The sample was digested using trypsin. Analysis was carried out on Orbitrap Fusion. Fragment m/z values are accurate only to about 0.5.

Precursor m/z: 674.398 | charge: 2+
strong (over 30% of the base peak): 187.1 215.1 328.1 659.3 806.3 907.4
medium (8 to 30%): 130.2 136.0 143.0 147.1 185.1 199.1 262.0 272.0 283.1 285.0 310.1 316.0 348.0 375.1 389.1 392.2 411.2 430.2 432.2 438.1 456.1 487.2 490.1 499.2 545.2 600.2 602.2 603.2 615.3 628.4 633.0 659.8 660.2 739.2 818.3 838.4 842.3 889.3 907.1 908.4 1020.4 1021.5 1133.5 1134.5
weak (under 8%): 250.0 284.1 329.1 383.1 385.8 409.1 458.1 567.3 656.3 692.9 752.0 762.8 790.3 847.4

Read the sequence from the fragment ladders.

The precursor has m/z 674.398 and charge 2+, which gives a neutral mass of 1346.781 Da.

y series, read from the C-terminus, beginning at water plus a proton (19.018):
y1 147.1: +128.1 = K/Q
y2 262.0: +114.9 = D
y3 375.1: +113.1 = L/I
y4 432.2: +57.1 = G
y5 545.2: +113.0 = L/I
y6 602.2: +57.0 = G
y7 659.3: +57.1 = G
y8 806.3: +147.0 = F
y9 907.4: +101.1 = T
y10 1020.4: +113.0 = L/I
y11 1133.5: +113.1 = L/I
Last y -> MH+ (whole peptide): 214.3 = a gap consistent with D + V, or L/I + T

The b ions, taken from the N-terminus, build up from a proton (1.007):
b2 215.1: +214.1 = a gap consistent with D + V, or L/I + T
b3 328.1: +113.0 = L/I

That gives <gap 214.1>LLTFGGLGLD(K/Q); these steps do not settle the rest. Leu and Ile weigh the same, so both are written L.

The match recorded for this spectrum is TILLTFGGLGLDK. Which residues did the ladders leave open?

The gap of 214.1 is TI, calculated 214.132.
The whole peptide comes to 1346.781 Da, against 1346.781 measured.

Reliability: very strong
Identified fragments: y1 (147.1) | a2 (187.1) | b2 (215.1) | y2 (262.0) | b3-H2O (310.1) | b3 (328.1) | y3 (375.1) | y4 (432.2) | y5 (545.2) | y11++ (567.3) | y6 (602.2) | y6 13C (603.2) | y7 (659.3) | y8 (806.3) | y9-H2O (889.3) | y9 (907.4) | y9 13C (908.4) | y10 (1020.4) | y10 13C (1021.5) | y11 (1133.5) | y11 13C (1134.5)